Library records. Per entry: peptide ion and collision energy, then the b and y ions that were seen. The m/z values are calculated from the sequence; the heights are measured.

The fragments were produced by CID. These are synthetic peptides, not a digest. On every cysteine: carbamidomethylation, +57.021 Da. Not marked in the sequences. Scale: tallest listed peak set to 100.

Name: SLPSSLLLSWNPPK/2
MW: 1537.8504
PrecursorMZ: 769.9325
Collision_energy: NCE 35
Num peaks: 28
244.1656 3 y2
298.1761 1 b3
341.2183 47 y3
385.2082 1 b4
421.2320 1 y7++
455.2613 10 y4
472.2402 2 b5
477.7740 1 y8++
534.3160 1 y9++
585.3243 3 b6
621.3481 2 y11++
641.3406 17 y5
669.8745 100 y12++
698.4083 7 b7
726.4165 2 y13++
728.3726 32 y6
811.4924 9 b8
841.4567 15 y7
898.5244 7 b9
954.5407 11 y8
1067.6248 6 y9
1084.6038 5 b10
1154.6569 2 y10
1198.6466 55 b11
1241.6888 1 y11
1295.6995 4 b12
1338.7416 6 y12
1392.7522 1 b13

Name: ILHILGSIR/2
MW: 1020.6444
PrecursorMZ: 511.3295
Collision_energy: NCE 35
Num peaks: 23
175.1190 1 y1
227.1754 2 b2
239.1628 1 b4++
273.1739 1 y5++
288.2030 1 y2
295.7049 1 b5++
324.2156 1 b6++
364.2343 22 b3
367.7316 1 b7++
375.2350 3 y3
398.2454 100 y7++
424.2737 1 b8++
432.2565 25 y4
454.7874 11 y8++
477.3184 14 b4
545.3406 30 y5
590.4025 15 b5
647.4239 2 b6
658.4246 25 y6
734.4559 1 b7
795.4835 12 y7
847.5400 1 b8
908.5676 1 y8

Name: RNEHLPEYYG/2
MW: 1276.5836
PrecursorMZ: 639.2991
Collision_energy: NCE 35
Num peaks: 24
239.1026 4 y2
271.1513 1 b2
325.6721 2 b5++
374.1985 2 b6++
400.1939 4 b3
402.1660 5 y3
438.7198 19 b7++
439.7058 6 y7++
504.2271 1 y8++
520.2514 92 b8++
531.2086 1 y4
537.2528 20 b4
561.2485 1 y9++
601.7831 66 b9++
628.2613 68 y5
650.3369 100 b5
741.3454 10 y6
747.3896 2 b6
876.4323 15 b7
878.4043 2 y7
1007.4469 1 y8
1039.4956 14 b8
1121.4899 1 y9
1202.5588 1 b9

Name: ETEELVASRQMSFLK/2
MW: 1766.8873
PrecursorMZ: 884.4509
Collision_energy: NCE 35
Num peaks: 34
260.1969 7 y2
360.1401 9 b3
407.2653 23 y3
455.2524 6 y7++
489.1827 9 b4
494.2973 38 y4
508.2564 13 b9++
534.2869 8 y9++
572.2856 11 b10++
602.2668 11 b5
625.3378 32 y5
640.3632 63 y11++
681.3219 23 b12++
701.3352 26 b6
704.8845 50 y12++
753.3964 56 y6
769.4058 39 y13++
772.3723 27 b7
811.3981 40 b14++
819.9296 53 y14++
859.4044 30 b8
909.4975 26 y7
996.5295 39 y8
1015.5055 17 b9
1067.5667 100 y9
1143.5641 13 b10
1166.6350 50 y10
1274.6045 52 b11
1279.7191 12 y11
1361.6366 24 b12
1408.7617 8 y12
1508.7050 40 b13
1537.8043 5 y13
1621.7891 62 b14

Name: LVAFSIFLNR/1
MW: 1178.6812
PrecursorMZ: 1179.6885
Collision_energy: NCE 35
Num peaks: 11
402.2459 38 y3
431.2653 42 b4
518.2973 31 b5
549.3143 100 y4
631.3813 26 b6
662.3984 54 y5
749.4304 77 y6
778.4498 57 b7
891.5339 78 b8
896.4988 86 y7
967.5359 50 y8

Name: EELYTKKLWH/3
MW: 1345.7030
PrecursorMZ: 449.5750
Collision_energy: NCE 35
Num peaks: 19
156.0768 37 y1
228.1237 12 y3++
259.0925 7 b2
292.1712 6 y4++
342.1561 4 y2
356.2187 7 y5++
372.1765 7 b3
406.7425 100 y6++
446.7424 1 b7++
455.2401 8 y3
488.2742 96 y7++
503.2844 1 b8++
544.8162 54 y8++
583.3351 6 y4
596.3240 32 b9++
609.3375 12 y9++
636.2875 4 b5
711.4301 1 y5
812.4777 1 y6

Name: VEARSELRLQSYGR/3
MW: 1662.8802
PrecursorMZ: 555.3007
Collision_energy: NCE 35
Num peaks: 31
175.1190 1 y1
198.1055 1 y3++
229.1183 2 b2
232.1404 1 y2
272.1479 1 b5++
300.1554 1 b3
362.1928 1 y6++
393.2112 1 b7++
395.2037 1 y3
440.2434 1 y7++
456.2565 3 b4
471.2618 5 b8++
482.2358 5 y4
496.7854 100 y8++
527.8038 2 b9++
561.3067 1 y9++
591.8331 3 b10++
604.8228 10 y10++
610.2944 3 y5
635.3491 2 b11++
672.3311 32 b6
682.8733 1 y11++
716.8808 5 b12++
718.3918 1 y12++
723.3784 6 y6
745.3915 8 b13++
782.9131 1 y13++
785.4152 1 b7
941.5163 1 b8
1054.6003 1 b9
1269.6909 1 b11

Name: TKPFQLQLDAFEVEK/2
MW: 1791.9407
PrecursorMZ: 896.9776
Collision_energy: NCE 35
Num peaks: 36
276.1554 2 y2
327.2027 1 b3
375.2238 3 y3
419.2031 1 y7++
422.2398 1 b7++
474.2711 1 b4
504.2664 3 y4
536.2953 1 b9++
571.8138 1 b10++
596.3164 1 y10++
602.3297 1 b5
645.3481 1 b11++
651.3348 8 y5
660.3457 2 y11++
709.8694 2 b12++
715.4138 5 b6
722.3719 15 y6
759.4036 1 b13++
782.4063 100 y13++
823.9249 2 b14++
837.3989 16 y7
843.4723 4 b7
846.4538 4 y14++
950.4829 17 y8
956.5564 3 b8
1071.5834 10 b9
1078.5415 15 y9
1142.6205 2 b10
1191.6256 20 y10
1289.6888 4 b11
1319.6842 9 y11
1418.7314 6 b12
1466.7526 3 y12
1517.7998 5 b13
1563.8053 34 y13
1646.8424 3 b14